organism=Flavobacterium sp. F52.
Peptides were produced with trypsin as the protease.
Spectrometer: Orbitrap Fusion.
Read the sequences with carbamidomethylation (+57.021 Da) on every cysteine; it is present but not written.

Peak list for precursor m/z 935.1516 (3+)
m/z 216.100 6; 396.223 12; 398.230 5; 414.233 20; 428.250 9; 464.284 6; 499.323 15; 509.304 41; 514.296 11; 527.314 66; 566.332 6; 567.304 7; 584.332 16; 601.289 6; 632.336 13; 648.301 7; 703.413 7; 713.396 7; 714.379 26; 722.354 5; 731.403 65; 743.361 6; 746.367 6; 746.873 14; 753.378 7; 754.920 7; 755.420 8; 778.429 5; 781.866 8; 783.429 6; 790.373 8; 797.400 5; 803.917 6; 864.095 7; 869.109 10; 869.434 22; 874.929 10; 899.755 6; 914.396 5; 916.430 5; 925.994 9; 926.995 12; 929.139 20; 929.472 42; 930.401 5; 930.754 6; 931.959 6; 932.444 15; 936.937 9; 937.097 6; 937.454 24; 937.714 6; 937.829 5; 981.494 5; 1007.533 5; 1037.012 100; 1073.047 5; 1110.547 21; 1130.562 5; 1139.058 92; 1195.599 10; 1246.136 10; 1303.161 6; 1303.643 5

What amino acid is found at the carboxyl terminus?
Arginine [R].

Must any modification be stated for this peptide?
Yes, it is modified: oxidation on M22.

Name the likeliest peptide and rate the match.
VVNTLGFPIDGKGPIGGDLYEM[+15.9949]PLER (0.90)

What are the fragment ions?
396.22: b4-H2O
414.23: b4
428.25: int(VNTL)
499.32: a5
509.30: b5-H2O
514.30: y4
527.31: b5
566.33: b6-H2O
567.30: b6-NH3
584.33: b6
648.30: y11^2+
703.41: a7
713.40: b7-H2O
714.38: b7-NH3
731.40: b7
753.38: y13^2+
754.92: b15^2+
755.42: b15^2+ M+1
781.87: y14^2+
783.43: b16^2+
790.37: y6
925.99: b19^2+
929.14: precursor-H2O^3+
929.47: precursor-NH3^3+
931.96: y17^2+
1007.53: b20^2+
1037.01: y19^2+
1110.55: y20^2+
1130.56: y21-NH3^2+
1139.06: y21^2+
1195.60: y22^2+
1246.14: y23^2+
1303.16: y24^2+

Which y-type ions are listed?
y4, y6, y11, y13, y14, y17, y19, y20, y21, y22, y23 and y24.

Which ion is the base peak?
That peak, m/z 1037.012, is y19^2+: the last 19 residues (PIDGKGPIGGDLYEMPLER), charge 2+.

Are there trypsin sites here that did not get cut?
The enzyme failed to cut after K12, giving a count of 1.